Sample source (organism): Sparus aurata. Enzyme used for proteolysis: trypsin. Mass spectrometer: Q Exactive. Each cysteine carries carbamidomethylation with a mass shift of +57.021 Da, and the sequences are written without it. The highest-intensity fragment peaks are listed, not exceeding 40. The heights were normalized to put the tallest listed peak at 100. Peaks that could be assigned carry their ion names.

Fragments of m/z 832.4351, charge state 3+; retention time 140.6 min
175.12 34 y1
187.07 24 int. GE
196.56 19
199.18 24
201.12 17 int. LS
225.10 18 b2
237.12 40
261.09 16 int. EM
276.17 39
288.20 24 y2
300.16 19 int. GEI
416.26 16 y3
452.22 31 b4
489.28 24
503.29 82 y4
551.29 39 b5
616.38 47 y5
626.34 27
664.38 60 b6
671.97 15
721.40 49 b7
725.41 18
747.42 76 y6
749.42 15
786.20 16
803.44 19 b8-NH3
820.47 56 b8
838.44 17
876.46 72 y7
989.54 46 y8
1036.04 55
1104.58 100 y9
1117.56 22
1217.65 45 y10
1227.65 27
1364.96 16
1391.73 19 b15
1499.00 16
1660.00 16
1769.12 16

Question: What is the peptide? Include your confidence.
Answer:
1. SHLNVIGVGSGAGEIDLEMLSQLR (99%)

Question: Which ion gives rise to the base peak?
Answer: m/z 1104.58 is y9: the last 9 residues (DLEMLSQLR), charge 1+.

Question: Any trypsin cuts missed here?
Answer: None.

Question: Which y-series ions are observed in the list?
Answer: y1, y2, y3, y4, y5, y6, y7, y8, y9 and y10.

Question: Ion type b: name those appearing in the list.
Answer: b2, b4, b5, b6, b7, b8 and b15.